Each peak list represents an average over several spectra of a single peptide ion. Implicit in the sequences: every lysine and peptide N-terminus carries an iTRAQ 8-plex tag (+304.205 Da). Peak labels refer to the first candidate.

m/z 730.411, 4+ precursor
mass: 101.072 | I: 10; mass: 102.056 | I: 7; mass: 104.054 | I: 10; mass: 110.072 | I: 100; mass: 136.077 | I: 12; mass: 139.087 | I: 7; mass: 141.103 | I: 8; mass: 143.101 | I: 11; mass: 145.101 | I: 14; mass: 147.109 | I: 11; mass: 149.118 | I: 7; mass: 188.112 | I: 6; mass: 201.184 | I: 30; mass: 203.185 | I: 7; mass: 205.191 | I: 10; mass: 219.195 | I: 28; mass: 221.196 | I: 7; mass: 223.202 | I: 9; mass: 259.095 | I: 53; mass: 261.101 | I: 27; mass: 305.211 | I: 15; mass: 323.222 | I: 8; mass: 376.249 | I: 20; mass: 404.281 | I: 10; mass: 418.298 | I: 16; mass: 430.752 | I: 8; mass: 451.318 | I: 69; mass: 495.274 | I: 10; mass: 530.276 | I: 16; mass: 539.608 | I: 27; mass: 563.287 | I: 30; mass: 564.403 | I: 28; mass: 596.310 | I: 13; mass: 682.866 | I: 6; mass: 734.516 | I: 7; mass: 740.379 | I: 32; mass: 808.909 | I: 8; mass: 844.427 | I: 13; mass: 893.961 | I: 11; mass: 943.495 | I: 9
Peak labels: 102.056: immonium E | 110.072: immonium H | 305.211: cleaved tag | 418.298: b1 | 430.752: b5 2+ | 451.318: y1 | 495.274: b6 2+ | 539.608: b11 3+ | 563.287: b12 3+ | 564.403: y2 | 596.310: b13 3+ | 682.866: b9 2+ | 734.516: y4 | 740.379: b10 2+ | 808.909: b11 2+ | 844.427: b12 2+ | 893.961: b13 2+ | 943.495: b14 2+
First choice: IFTGHEFLDDHAVVIADGLIK - 99%
Calculated monoisotopic mass: 2917.6163 Da
Backbone bonds with an ion: 12 of 20
Protein: N-acetylglucosamine-6-phosphate deacetylase (nagA, P0AF18)
Species: Escherichia coli
Residues whose order the peaks leave open: F2-H5, F7-D9, I15-D17, G18-L19

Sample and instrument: The sample was obtained from Escherichia coli. Fragmentation was carried out by HCD.